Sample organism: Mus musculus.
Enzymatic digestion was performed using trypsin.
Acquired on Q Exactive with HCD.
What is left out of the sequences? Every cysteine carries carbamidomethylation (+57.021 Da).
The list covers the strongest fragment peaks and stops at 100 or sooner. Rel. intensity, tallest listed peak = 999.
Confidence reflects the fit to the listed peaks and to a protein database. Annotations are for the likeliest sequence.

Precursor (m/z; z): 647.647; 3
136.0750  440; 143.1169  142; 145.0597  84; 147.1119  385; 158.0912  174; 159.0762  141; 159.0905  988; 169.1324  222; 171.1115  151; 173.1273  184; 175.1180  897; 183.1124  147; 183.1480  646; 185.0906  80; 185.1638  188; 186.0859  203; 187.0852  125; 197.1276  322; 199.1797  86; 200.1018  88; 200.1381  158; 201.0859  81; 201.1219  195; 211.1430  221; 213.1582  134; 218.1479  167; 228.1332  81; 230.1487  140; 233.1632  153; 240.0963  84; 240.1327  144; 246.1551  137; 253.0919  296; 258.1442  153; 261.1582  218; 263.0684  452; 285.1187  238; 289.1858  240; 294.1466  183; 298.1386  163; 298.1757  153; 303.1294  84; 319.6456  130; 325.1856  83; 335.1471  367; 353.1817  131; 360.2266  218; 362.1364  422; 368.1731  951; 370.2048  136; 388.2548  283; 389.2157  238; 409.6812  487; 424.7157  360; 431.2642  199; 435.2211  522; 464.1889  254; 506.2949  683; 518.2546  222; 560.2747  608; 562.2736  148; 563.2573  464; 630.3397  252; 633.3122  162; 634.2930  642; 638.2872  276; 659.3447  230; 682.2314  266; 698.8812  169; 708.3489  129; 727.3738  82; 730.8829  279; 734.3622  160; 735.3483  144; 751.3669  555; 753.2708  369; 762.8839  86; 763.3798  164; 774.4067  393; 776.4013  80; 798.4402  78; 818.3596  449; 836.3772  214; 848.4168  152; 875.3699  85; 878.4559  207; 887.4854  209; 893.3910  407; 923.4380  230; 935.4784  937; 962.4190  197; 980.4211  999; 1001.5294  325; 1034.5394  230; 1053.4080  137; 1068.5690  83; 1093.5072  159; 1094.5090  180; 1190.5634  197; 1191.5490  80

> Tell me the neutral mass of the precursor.
Multiplying (m/z − 1.00728) by 3 gives a neutral mass of 1939.919 Da.

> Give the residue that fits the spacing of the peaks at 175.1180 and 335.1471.
gap=160.0291; residue=cysteine (C) with carbamidomethylation; residue mass=160.0306

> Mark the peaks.
- 980.4211: y8
- 159.0905: imm. W
- 175.1180: y1
- 634.2930: y5
- 751.3669: b6
- 409.6812: y6-18(2+)
- 563.2573: y4
- 818.3596: y6-18
- 893.3910: y7
- 335.1471: y2
- 424.7157: b7(2+)
- 638.2872: b5
- 464.1889: y3
- 836.3772: y6
- 962.4190: y8-18
- 1190.5634: y10
- 1094.5090: y9 M+1
- 158.0912: y1-17
- 1093.5072: y9
- 258.1442: internal ISG
- 298.1757: internal PIS
- 848.4168: b7
- 240.1327: internal ISG-18
- 319.6456: b5(2+)
- 875.3699: y7-18

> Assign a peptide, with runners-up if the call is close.
HKQEDIPISGW[+15.9949]AVECR, fairly confident, 90%

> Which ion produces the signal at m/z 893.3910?
m/z: 893.3910 | Ion: y7 | Description: the last 7 residues (GWAVECR), charge 1+

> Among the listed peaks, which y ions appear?
y1, y2, y3, y4, y5, y6, y7, y8, y9 and y10.

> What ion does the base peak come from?
The signal at m/z 980.4211 is annotated y8: the last 8 residues (SGWAVECR), charge 1+.

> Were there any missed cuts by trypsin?
Yes, 1; the enzyme did not cut after K2.